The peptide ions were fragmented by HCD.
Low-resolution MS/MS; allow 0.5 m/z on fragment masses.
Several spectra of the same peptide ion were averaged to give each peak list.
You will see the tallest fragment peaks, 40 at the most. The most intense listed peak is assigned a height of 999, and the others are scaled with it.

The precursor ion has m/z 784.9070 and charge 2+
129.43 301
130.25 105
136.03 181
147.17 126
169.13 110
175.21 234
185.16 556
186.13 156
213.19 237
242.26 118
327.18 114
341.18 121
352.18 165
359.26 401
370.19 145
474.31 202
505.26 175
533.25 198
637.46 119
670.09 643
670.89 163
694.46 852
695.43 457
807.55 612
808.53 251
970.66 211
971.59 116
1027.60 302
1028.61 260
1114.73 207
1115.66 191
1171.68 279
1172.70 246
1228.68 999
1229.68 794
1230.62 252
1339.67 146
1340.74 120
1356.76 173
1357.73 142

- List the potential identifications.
  VLQGGSGYIGYDALR (99%)

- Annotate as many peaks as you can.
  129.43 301 ?
130.25 105 ?
136.03 181 imm Y
147.17 126 ?
169.13 110 ?
175.21 234 y1
185.16 556 a2
186.13 156 ?
213.19 237 b2
242.26 118 ?
327.18 114 ?
341.18 121 b3
352.18 165 ?
359.26 401 y3
370.19 145 ?
474.31 202 y4
505.26 175 ?
533.25 198 ?
637.46 119 y5
670.09 643 y13-H2O^2+
670.89 163 ?
694.46 852 y6
695.43 457 y6 M+1
807.55 612 y7
808.53 251 y7 M+1
970.66 211 y8
971.59 116 y8 M+1
1027.60 302 y9
1028.61 260 ?
1114.73 207 y10
1115.66 191 ?
1171.68 279 y11
1172.70 246 y11 M+1
1228.68 999 y12
1229.68 794 y12 M+1
1230.62 252 ?
1339.67 146 y13-NH3
1340.74 120 y13-NH3 M+1
1356.76 173 y13
1357.73 142 y13 M+1

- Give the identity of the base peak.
  Assignment for m/z 1228.68: y12, i.e. the last 12 residues (GGSGYIGYDALR), charge 1+.